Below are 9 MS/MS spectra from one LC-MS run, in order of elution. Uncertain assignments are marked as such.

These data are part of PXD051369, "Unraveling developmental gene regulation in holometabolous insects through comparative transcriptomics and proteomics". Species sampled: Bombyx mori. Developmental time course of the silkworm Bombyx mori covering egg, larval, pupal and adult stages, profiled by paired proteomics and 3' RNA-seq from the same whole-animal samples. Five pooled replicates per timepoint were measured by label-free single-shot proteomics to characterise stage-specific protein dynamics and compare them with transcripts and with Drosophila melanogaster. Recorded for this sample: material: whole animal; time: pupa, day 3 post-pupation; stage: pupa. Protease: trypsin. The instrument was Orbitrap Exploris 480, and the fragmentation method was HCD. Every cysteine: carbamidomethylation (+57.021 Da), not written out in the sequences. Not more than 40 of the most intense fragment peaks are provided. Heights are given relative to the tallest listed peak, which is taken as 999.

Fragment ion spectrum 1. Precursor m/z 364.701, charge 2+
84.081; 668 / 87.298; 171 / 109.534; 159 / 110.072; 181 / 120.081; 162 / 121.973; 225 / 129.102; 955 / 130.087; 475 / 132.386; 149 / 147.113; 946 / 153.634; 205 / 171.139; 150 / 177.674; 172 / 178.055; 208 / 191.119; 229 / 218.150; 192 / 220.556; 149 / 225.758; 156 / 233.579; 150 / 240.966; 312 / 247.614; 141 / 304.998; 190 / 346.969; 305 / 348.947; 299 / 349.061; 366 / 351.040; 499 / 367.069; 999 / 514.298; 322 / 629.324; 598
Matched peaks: nothing assigned
Leading candidate: not identified

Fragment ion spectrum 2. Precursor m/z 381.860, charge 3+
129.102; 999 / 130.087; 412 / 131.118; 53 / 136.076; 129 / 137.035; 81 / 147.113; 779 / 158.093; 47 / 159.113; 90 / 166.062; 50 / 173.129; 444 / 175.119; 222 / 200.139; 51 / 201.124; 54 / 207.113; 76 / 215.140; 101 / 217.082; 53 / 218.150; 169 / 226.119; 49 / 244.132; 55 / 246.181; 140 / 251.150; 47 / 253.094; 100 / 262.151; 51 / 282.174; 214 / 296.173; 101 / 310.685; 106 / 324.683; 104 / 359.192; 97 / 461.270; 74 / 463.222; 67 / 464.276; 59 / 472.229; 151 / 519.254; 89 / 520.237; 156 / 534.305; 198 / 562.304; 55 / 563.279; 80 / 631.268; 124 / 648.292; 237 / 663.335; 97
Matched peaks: 147.113 (y1); 218.150 (y2); 461.270 (y4); 472.229 (y8 2+); 201.124 (b2); 129.102 (y1-H2O); 130.087 (y1-NH3); 200.139 (y2-H2O); 463.222 (y8-H2O 2+); 173.129 (a2)
Leading candidate: SLHDETDKAK (medium)

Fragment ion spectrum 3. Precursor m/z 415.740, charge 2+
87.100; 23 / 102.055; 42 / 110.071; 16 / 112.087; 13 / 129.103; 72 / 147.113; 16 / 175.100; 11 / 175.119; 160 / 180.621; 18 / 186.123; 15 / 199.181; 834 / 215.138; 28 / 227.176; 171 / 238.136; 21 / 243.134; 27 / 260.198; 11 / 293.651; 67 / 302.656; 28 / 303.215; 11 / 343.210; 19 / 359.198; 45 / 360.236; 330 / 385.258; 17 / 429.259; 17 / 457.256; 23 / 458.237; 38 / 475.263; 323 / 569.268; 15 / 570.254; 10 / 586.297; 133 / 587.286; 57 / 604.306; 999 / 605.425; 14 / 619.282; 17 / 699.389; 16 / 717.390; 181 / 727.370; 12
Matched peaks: 175.119 (y1); 303.215 (y2); 360.236 (y3); 475.263 (y4); 238.136 (y4 2+); 604.306 (y5); 302.656 (y5 2+); 717.390 (y6); 359.198 (y6 2+); 227.176 (b2); 343.210 (y3-NH3); 457.256 (y4-H2O); 458.237 (y4-NH3); 586.297 (y5-H2O); 293.651 (y5-H2O 2+); 199.181 (a2); 186.123 (internal-GK); 215.138 (internal-IE-CO); 243.134 (internal-IE); 102.055 (imm E); 112.087 (imm R-NH3)
Leading candidate: LIEDGKR (fairly high)
PTMs: none; Molecular formula: C35H63N11O12; Matched intensity: 91%; Backbone bonds with an ion: 6 of 6; Order taken from the database: none

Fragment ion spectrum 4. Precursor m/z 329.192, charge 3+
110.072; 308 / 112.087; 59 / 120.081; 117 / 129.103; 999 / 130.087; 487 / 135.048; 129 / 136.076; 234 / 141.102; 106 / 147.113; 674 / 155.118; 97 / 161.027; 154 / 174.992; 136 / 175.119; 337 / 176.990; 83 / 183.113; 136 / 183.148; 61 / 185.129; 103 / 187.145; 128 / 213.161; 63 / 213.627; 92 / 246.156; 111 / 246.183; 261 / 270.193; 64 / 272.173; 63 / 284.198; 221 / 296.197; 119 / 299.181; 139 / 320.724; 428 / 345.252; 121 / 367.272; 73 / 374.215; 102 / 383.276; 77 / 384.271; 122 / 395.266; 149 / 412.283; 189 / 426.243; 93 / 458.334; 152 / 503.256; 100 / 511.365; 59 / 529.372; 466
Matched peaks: 175.119 (y1); 246.156 (y2); 374.215 (y3); 503.256 (y4); 299.181 (b3); 112.087 (imm R-NH3)
Leading candidate: RAALAEQAR (low)

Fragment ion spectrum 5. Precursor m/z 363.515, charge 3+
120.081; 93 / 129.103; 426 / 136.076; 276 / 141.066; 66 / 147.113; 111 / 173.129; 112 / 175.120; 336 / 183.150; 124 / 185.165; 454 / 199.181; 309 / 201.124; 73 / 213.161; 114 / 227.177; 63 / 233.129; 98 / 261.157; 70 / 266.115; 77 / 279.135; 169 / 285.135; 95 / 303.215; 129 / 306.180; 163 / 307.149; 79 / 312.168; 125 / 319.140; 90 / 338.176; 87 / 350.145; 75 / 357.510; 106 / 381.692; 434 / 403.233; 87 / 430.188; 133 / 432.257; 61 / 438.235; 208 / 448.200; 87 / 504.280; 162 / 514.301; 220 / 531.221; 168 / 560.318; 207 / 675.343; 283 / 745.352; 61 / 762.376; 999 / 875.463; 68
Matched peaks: 175.120 (y1); 403.233 (y3); 504.280 (y4); 285.135 (b2); 448.200 (b3); 312.168 (y5-H2O 2+); 430.188 (b3-H2O); 357.510 (parent-H2O 3+); 120.081 (imm F); 136.076 (imm Y)
Leading candidate: HFYHTLDR (fairly high)
PTMs: none; Molecular formula: C50H69N15O13; Matched intensity: 21%; Backbone bonds with an ion: 5 of 7; Order taken from the database: H1-F2, L6-D7

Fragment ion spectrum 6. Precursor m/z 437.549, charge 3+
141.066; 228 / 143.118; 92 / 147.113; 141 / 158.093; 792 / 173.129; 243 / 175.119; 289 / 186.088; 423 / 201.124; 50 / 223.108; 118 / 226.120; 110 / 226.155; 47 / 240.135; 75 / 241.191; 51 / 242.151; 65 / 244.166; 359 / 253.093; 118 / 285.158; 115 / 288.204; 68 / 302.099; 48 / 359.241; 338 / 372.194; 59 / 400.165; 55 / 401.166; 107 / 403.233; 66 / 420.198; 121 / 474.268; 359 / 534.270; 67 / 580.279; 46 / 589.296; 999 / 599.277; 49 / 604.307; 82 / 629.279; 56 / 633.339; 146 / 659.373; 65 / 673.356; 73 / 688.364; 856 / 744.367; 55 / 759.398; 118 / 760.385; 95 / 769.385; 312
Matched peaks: nothing assigned
Leading candidate: no confident match
Some peaks fit a peptide that may have been co-isolated: NAVDDAIR (2+), giving 175.119 (y1); 186.088 (b2); 285.158 (b3); 288.204 (y2); 359.241 (y3); 474.268 (y4); 589.296 (y5); 688.364 (y6); 759.398 (y7)

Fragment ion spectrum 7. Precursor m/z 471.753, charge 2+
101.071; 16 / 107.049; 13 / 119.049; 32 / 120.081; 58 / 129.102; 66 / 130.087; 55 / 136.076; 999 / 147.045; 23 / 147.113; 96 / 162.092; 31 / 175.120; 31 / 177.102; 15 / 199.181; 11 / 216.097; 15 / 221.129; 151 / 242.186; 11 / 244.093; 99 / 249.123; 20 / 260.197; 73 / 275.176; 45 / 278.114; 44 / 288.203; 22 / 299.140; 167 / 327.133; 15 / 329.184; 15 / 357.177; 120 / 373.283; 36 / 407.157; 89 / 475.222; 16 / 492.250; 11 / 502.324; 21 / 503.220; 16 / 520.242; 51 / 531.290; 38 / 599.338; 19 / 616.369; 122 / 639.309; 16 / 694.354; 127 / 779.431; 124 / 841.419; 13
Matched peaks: 147.113 (y1); 260.197 (y2); 373.283 (y3); 502.324 (y4); 616.369 (y5); 779.431 (y6); 327.133 (b2); 129.102 (y1-H2O); 130.087 (y1-NH3); 242.186 (y2-H2O); 599.338 (y5-NH3); 299.140 (a2); 216.097 (internal-NE-CO); 244.093 (internal-NE); 278.114 (internal-YN); 357.177 (internal-NEL); 407.157 (internal-YNE); 520.242 (internal-YNEL); 136.076 (imm Y)
Leading candidate: YYNELIK (high)
PTMs: none; Molecular formula: C45H67N9O13; Matched intensity: 75%; Backbone bonds with an ion: 6 of 6; Order taken from the database: none

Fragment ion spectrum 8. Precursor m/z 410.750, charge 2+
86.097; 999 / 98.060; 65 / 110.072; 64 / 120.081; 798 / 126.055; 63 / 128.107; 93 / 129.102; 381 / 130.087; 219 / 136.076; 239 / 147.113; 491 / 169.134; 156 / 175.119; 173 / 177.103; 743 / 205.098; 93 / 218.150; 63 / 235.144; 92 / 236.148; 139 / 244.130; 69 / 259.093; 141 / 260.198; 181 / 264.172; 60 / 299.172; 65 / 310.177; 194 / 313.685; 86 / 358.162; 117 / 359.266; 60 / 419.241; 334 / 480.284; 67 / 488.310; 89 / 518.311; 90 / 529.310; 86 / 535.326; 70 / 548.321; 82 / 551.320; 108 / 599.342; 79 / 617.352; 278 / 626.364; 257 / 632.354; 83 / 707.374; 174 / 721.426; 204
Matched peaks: 147.113 (y1); 310.177 (y2); 480.284 (y4); 551.320 (y5); 721.426 (y7); 130.087 (y1-NH3); 129.102 (a2); 299.172 (internal-GLAG); 86.097 (imm L/I); 136.076 (imm Y)
Leading candidate: VGLAGIYK (fairly high)
PTMs: none; Molecular formula: C39H65N9O10; Matched intensity: 38%; Backbone bonds with an ion: 5 of 7; Order taken from the database: G2-L3, G5-I6

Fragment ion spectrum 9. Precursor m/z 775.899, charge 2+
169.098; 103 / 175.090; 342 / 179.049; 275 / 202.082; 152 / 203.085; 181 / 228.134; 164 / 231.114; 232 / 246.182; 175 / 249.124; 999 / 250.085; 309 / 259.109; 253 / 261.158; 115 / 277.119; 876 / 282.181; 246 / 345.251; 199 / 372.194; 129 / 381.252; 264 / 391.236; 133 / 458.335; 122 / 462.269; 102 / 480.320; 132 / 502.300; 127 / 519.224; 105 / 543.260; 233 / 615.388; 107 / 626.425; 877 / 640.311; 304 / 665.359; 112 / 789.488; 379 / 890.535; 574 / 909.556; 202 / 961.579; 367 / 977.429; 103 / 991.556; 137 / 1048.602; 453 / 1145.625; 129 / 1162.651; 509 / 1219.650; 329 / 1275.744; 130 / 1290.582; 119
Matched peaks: nothing assigned
Leading candidate: no reliable match
Some peaks fit a peptide that may have been co-isolated: EFINSATYPALVVK (2+), giving 246.182 (y2); 277.119 (b2); 345.251 (y3); 458.335 (y4); 626.425 (y6); 789.488 (y7); 890.535 (y8); 1048.602 (y10); 1162.651 (y11)